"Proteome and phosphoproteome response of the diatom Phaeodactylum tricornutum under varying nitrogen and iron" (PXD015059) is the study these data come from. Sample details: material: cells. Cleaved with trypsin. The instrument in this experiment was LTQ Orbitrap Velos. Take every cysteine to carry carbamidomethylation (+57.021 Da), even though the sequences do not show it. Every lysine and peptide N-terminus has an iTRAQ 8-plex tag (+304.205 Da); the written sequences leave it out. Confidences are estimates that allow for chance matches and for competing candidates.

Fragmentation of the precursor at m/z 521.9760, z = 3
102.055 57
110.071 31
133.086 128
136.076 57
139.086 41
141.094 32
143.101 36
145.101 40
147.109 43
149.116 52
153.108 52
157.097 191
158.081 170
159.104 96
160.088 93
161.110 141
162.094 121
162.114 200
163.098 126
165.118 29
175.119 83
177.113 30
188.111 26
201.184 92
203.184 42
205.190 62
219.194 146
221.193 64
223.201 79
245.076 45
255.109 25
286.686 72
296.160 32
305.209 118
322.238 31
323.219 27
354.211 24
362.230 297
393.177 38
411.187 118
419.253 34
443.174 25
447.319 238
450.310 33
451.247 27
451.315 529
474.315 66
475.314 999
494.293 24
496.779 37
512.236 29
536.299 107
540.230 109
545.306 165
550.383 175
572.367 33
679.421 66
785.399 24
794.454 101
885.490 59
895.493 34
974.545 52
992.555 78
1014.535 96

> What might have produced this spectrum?
#1 GLPPTDEVK - very high

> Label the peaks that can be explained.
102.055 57 imm E
110.071 31 ?
133.086 128 ?
136.076 57 ?
139.086 41 ?
141.094 32 ?
143.101 36 ?
145.101 40 ?
147.109 43 ?
149.116 52 ?
153.108 52 ?
157.097 191 ?
158.081 170 ?
159.104 96 ?
160.088 93 ?
161.110 141 ?
162.094 121 ?
162.114 200 ?
163.098 126 ?
165.118 29 ?
175.119 83 ?
177.113 30 ?
188.111 26 ?
201.184 92 ?
203.184 42 ?
205.190 62 ?
219.194 146 ?
221.193 64 ?
223.201 79 ?
245.076 45 DE internal
255.109 25 ?
286.686 72 ?
296.160 32 PPT internal
305.209 118 intact tag
322.238 31 ?
323.219 27 ?
354.211 24 ?
362.230 297 b1
393.177 38 ?
411.187 118 PPTD internal
419.253 34 ?
443.174 25 PTDE internal
447.319 238 a2
450.310 33 ?
451.247 27 ?
451.315 529 y1
474.315 66 ?
475.314 999 b2
494.293 24 ?
496.779 37 y6 2+
512.236 29 ?
536.299 107 y7-H2O 2+
540.230 109 PPTDE internal
545.306 165 y7 2+
550.383 175 y2
572.367 33 b3
679.421 66 y3
785.399 24 ?
794.454 101 y4
885.490 59 b6
895.493 34 y5
974.545 52 y6-H2O
992.555 78 y6
1014.535 96 b7

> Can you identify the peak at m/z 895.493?
m/z 895.493 corresponds to y5, i.e. the last 5 residues (TDEVK), charge 1+.

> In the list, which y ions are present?
y1, y2, y3, y4, y5, y6 and y7.

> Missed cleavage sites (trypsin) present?
No.

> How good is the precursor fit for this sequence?
The expected m/z is 521.9783, making the error -4.3 ppm.